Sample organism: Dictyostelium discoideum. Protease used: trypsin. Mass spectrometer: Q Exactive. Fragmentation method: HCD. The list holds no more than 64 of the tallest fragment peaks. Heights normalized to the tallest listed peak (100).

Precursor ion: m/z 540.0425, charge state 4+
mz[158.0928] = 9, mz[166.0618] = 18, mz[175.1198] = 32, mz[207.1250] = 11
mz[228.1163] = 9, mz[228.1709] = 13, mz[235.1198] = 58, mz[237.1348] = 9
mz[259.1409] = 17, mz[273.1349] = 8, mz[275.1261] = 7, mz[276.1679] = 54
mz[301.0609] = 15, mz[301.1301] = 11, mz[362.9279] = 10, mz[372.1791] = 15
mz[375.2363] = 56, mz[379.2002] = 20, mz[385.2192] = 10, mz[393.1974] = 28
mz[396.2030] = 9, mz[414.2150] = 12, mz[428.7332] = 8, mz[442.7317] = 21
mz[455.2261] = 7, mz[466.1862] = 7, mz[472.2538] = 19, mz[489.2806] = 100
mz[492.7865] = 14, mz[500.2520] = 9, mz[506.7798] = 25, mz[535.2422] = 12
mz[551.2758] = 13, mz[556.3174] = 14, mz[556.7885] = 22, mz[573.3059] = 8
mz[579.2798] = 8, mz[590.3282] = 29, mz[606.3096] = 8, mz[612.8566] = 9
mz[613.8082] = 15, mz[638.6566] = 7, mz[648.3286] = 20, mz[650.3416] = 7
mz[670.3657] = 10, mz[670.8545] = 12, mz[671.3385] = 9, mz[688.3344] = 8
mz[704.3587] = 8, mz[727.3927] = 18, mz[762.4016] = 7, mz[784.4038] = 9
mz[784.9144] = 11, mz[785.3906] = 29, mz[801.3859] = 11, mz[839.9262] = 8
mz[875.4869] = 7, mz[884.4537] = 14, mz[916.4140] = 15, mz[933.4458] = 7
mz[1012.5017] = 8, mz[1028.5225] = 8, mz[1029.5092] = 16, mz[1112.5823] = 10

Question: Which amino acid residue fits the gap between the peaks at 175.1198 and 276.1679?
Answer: A difference of 101.0481 is observed; it matches threonine (T), residue mass 101.0477.

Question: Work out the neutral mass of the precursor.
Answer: Result 2156.141 Da; calc: (m/z − 1.00728) × 4.

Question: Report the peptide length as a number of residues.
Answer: 18 residues.

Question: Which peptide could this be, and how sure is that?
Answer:
#1 VKPHHYIHVLDNNTNVTR (confidence 0.99)

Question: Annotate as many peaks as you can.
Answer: 175.12 -> y1, 276.17 -> y2, 375.24 -> y3, 489.28 -> y4, 590.33 -> y5, 704.36 -> y6, 933.45 -> y8, 573.31 -> y10++, 228.17 -> b2, 762.40 -> b6, 875.49 -> b7, 506.78 -> b8++, 556.32 -> b9++, 612.86 -> b10++, 670.37 -> b11++, 727.39 -> b12++, 784.40 -> b13++, 158.09 -> y1-NH3, 259.14 -> y2-NH3, 472.25 -> y4-NH3, 801.39 -> y7-NH3, 916.41 -> y8-NH3, 1028.52 -> y9-H2O, 1029.51 -> y9-NH3, 839.93 -> y14-NH3++, 207.13 -> internal PH-CO, 235.12 -> internal PH, 237.13 -> internal HV, 273.13 -> internal HY-CO, 275.13 -> internal HH, 301.13 -> internal HY, 372.18 -> internal PHH, 414.22 -> internal HYI, 535.24 -> internal PHHY, 551.28 -> internal HHYI, 648.33 -> internal PHHYI, 785.39 -> internal PHHYIH

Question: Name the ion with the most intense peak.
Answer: mz=489.2806; ion=y4; description=the last 4 residues (NVTR), charge 1+